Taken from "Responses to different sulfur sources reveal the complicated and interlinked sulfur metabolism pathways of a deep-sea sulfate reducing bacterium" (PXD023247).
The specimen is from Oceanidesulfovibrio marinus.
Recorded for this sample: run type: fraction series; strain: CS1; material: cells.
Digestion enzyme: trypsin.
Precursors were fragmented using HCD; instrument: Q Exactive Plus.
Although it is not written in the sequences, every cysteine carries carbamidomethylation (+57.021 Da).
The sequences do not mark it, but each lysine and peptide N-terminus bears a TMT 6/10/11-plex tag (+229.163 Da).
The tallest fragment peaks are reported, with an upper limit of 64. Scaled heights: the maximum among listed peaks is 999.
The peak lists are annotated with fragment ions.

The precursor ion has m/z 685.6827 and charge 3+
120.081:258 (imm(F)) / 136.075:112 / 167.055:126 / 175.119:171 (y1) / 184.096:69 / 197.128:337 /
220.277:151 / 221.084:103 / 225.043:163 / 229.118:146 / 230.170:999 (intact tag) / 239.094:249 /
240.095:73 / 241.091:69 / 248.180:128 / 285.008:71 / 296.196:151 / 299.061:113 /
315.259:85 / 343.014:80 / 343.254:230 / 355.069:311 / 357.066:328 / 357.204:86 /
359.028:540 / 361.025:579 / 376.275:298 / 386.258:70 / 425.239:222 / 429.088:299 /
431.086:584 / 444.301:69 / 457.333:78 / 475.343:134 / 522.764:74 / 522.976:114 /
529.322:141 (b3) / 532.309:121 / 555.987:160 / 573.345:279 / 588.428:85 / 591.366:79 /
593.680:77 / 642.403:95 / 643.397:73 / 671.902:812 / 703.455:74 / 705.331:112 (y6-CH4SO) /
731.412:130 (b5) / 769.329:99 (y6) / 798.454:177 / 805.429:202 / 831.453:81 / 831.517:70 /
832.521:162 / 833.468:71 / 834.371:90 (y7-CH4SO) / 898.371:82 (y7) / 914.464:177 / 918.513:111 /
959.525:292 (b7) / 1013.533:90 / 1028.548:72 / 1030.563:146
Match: GLETTLDVVEGM(ox)QFDR
Confidence: very likely, 90%
Modifications: oxidation on M12
Mass error: +3.4 ppm
Intensity explained: 20%
Protein: Chaperonin GroEL (groL, A0A6P1ZMB9)
Residues: 181-196
Species: Oceanidesulfovibrio marinus
Order not fixed by the main ion series: G1-E3, L6-D7, G11-D15